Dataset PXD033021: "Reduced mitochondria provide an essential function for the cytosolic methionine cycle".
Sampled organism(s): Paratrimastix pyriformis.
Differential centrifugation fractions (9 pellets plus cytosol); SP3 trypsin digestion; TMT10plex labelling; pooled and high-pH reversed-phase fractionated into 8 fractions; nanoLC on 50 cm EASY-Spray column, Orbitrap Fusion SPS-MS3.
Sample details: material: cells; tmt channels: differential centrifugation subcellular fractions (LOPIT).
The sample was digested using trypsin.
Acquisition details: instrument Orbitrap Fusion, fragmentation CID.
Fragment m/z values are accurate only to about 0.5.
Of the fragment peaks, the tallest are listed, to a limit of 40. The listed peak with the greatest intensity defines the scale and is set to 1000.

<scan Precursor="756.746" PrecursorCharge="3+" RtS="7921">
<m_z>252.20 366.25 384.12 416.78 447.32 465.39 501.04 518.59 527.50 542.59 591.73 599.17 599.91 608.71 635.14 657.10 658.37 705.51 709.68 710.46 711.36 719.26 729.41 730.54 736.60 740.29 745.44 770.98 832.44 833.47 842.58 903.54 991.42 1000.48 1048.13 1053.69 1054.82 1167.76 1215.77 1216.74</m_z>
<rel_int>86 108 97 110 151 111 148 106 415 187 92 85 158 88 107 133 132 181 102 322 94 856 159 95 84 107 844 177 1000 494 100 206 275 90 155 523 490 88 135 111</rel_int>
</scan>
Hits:
#1 [TMT6plex]-DYPNLPATNPNLAEQLLR (confidence 90%)
PTMs: a TMT 6/10/11-plex tag on the N-terminus
Chemical formula: C98[13C]4H163N26[15N]O31
Bonds covered: 10 of 17
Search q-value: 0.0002
From protein: Protein kinase domain-containing protein (PAPYR_10027, A0ABQ8U6Y4)
Protein positions: 1300-1317
Organism: Paratrimastix pyriformis
Observed mass: 2267.216 Da
Order not fixed by the main ion series: D1-L5, E14-L16, L17-R18
Assigned peaks:
* 416.78 = b5++
* 465.39 = b6++
* 527.50 = y9++
* 608.71 = b9++
* 635.14 = y11++
* 657.10 = b10++
* 658.37 = y5+
* 719.26 = b4+ or y13++
* 729.41 = y6+
* 730.54 = y6+ M+1
* 832.44 = b5+ or y15++
* 842.58 = y7+
* 991.42 = b16++
* 1000.48 = b7+
* 1053.69 = y9+
* 1167.76 = y10+